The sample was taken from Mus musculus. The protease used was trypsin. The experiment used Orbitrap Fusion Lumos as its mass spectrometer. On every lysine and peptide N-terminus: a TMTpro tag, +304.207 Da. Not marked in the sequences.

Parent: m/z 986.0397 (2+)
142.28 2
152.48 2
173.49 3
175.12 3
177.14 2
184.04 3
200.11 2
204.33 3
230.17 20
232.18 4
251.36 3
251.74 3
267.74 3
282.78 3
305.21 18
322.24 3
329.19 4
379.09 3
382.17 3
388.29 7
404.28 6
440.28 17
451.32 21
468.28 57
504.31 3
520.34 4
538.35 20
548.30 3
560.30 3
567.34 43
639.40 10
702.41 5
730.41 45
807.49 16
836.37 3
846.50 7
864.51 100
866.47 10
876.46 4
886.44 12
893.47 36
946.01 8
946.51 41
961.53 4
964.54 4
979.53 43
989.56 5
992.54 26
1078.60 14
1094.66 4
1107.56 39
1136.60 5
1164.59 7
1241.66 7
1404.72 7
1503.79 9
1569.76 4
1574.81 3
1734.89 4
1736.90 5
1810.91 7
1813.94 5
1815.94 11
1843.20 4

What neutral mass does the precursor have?
Neutral mass = 2 × (m/z − 1.00728) = 1970.065 Da.

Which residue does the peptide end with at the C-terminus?
Lysine (K)

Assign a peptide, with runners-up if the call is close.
{"YVYYVN[+0.9840]GPATSK": "almost certain, 99%"}

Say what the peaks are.
451.32  y(1) +K
538.35  y(2) +S
639.40  y(3) +T
807.49  y(5) +PA
864.51  y(6) +G
979.53  y(7) +N[+0.9840]
1078.60  y(8) +V
1241.66  y(9) +Y
1404.72  y(10) +Y
1503.79  y(11) +V
468.28  b(1) +Y
567.34  b(2) +V
730.41  b(3) +Y
893.47  b(4) +Y
992.54  b(5) +V
1107.56  b(6) +N[+0.9840]
1164.59  b(7) +G
520.34  y(2)-H2O
846.50  y(6)-H2O
440.28  a(1)
702.41  a(3)
1136.60  a(7)
305.21  whole tag

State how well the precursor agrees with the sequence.
The m/z should be 986.0396 in theory, so the error is +0.1 ppm.